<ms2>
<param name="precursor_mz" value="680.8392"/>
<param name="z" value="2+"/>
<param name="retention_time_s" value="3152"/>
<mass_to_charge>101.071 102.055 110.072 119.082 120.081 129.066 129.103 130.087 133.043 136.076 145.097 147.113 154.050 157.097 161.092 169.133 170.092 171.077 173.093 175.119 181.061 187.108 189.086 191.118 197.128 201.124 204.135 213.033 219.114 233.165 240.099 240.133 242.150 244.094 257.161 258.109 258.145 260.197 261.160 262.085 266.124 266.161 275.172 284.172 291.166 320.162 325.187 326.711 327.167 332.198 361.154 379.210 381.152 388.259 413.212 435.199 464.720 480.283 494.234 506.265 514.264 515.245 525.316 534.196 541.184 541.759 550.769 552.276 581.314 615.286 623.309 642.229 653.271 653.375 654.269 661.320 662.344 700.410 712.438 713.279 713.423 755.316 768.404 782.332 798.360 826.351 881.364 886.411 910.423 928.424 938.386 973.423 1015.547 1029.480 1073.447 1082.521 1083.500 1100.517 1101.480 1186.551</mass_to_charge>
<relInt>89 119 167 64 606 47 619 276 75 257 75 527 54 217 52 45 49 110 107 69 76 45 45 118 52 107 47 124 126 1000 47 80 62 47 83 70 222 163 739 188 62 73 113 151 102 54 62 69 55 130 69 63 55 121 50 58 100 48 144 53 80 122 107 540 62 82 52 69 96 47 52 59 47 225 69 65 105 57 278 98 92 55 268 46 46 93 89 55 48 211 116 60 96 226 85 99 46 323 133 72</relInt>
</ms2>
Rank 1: IFATC[+57.0215]N[+0.9840]GAHIQK
P(correct): 99%
Calculated mass: 1359.6605 Da
Mass error: +2.4 ppm
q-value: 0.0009
Source protein: Annexin (nex-3, Q27473)
Protein's organism: Caenorhabditis elegans
Matched peaks:
| m/z | ion |
|---|---|
| 101.07 | Q immonium |
| 110.07 | H immonium |
| 120.08 | F immonium |
| 129.07 | int. GA |
| 129.10 | y1-H2O |
| 130.09 | y1-NH3 |
| 133.04 | C(cam) immonium |
| 145.10 | int. AT-CO |
| 147.11 | y1 |
| 173.09 | int. AT |
| 191.12 | int. FA-CO |
| 219.11 | int. FA |
| 233.17 | a2 |
| 242.15 | int. IQ |
| 244.09 | int. N[+0.9840]GA |
| 257.16 | y2-H2O |
| 258.15 | y2-NH3 |
| 261.16 | b2 |
| 262.09 | int. TC[+57.0215] |
| 266.12 | int. GAH |
| 275.17 | y2 |
| 320.16 | int. FAT |
| 332.20 | b3 |
| 379.21 | int. HIQ |
| 381.15 | int. N[+0.9840]GAH |
| 388.26 | y3 |
| 464.72 | y8²⁺ |
| 515.25 | y9²⁺ |
| 525.32 | y4 |
| 541.76 | y10-H2O²⁺ |
| 615.29 | y11-H2O²⁺ |
| 653.38 | y6 |
| 768.40 | y7 |
| 973.42 | b9 |
| 1029.48 | y9 |
| 1083.50 | y10-NH3 |
| 1100.52 | y10 |

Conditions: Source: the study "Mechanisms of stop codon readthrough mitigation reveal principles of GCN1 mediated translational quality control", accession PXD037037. Species listed for the study: Caenorhabditis elegans and Homo sapiens. The sample was digested using trypsin. Fragmentation was carried out by HCD, with Q Exactive HF as the instrument.